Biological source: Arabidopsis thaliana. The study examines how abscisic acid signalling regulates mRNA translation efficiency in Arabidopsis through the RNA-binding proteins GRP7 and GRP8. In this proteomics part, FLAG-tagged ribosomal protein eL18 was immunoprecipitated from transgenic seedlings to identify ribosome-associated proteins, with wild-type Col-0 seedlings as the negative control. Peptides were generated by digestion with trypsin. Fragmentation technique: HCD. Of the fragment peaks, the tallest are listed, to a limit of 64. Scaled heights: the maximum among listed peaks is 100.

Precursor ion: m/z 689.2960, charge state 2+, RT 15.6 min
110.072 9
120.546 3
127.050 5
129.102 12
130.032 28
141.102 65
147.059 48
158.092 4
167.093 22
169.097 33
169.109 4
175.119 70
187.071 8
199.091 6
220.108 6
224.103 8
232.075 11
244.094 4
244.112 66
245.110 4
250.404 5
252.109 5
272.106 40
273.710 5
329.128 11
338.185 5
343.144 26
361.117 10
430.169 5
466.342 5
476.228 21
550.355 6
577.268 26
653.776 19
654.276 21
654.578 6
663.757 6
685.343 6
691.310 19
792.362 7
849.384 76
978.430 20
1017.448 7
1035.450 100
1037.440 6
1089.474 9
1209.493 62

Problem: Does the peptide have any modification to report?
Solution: Yes, the peptide is modified: propionamide on C3.

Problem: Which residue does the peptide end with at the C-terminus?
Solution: Arginine (R)

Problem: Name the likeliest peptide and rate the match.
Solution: APC[Propionamide]GEGTNTWDR
Confidence: 90%

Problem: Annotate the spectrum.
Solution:
y9 1035.450
y7 849.384
y1 175.119
internal PC[Propionamide]-CO 244.112
a2 141.102
y10 1209.493
internal PC[Propionamide] 272.106
b2 169.097
y4 577.268
b3 343.144
y3 476.228
y11 2+ 13C 654.276
y8 978.430
y5 691.310
y11 2+ 653.776
internal PC[Propionamide]G 329.128
internal C[Propionamide]G 232.075
internal C[Propionamide]GE 361.117
internal GE 187.071
y9-H2O 1017.448
y6 792.362
internal GEG 244.094
y1-NH3 158.092